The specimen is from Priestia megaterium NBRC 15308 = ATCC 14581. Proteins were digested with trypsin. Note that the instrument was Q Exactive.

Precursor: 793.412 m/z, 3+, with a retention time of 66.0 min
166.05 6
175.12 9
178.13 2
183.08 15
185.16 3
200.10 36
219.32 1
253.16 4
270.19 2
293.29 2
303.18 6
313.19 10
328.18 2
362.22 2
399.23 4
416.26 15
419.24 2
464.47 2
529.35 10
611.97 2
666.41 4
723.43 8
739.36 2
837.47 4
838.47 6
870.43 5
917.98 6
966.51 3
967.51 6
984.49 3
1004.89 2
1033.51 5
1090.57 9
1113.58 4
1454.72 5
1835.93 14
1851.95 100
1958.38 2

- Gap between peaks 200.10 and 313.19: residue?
  The gap amounts to 113.09; the matching residue is leucine or isoleucine (L/I) at residue mass 113.08.

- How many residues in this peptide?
  Its length is 21 residues.

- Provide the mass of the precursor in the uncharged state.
  Result 2377.214 Da; calc: (m/z − 1.00728) × 3.

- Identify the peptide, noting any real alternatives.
  AQLVDIREPNEFENGHILGAR
How sure: near certain
Also possible: n/a

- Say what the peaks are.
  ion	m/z
y1	175.12
y3	303.18
y4	416.26
y5	529.35
y6	666.41
y7	723.43
y7(2+)	362.22
y8	837.47
y8(2+)	419.24
y9	966.51
y10	1113.58
y16	1851.95
y18(2+)	1033.51
b2	200.10
b3	313.19
y4-NH3	399.23
b2-NH3	183.08
int IR	270.19
int LVD	328.18

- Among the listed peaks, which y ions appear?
  y1, y3, y4, y5, y6, y7, y8, y9, y10, y16 and y18.